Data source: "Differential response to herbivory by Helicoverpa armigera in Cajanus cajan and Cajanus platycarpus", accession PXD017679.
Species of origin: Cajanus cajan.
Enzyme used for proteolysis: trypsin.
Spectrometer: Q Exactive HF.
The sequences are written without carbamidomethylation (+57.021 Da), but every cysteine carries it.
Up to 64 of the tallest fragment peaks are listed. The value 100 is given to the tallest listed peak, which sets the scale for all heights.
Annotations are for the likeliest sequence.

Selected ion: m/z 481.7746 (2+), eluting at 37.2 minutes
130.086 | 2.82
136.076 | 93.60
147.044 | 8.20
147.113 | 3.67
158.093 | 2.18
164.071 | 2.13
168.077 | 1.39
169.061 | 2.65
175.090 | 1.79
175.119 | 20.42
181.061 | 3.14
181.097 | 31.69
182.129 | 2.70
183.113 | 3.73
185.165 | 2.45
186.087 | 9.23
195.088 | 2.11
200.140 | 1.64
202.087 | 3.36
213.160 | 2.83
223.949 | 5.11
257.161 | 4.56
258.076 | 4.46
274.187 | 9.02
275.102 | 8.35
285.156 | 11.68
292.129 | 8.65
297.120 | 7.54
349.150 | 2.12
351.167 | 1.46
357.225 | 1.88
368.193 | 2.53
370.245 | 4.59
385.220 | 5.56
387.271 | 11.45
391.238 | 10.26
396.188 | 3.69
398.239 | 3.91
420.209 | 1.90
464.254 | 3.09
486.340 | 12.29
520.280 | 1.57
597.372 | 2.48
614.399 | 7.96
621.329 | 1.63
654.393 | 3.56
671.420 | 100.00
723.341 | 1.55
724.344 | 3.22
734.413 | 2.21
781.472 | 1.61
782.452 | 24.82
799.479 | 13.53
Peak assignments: 175.119 y1 | 274.187 y2 | 387.271 y3 | 486.340 y4 | 614.399 y5 | 671.420 y6 | 799.479 y7 | 292.129 b2 | 349.150 b3 | 158.093 y1-NH3 | 257.161 y2-NH3 | 370.245 y3-NH3 | 597.372 y5-NH3 | 654.393 y6-NH3 | 782.452 y7-NH3 | 275.102 b2-NH3 | 185.165 int(VI-CO) | 186.087 int(QG) | 213.160 int(VI) | 285.156 int(GQV) | 398.239 int(GQVI) | 136.076 Imm-Y
Match: YQGQVIVR (prob. 99%)
Elemental formula: C43H71N13O12; Calculated monoisotopic mass: 961.5345 Da; Matched intensity: 73%; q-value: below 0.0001; From protein: glutamate--tRNA ligase (KK1_003859, A0A151SRX7); Location: 252-259; Observed mass: 961.535 Da; Order taken from the database: none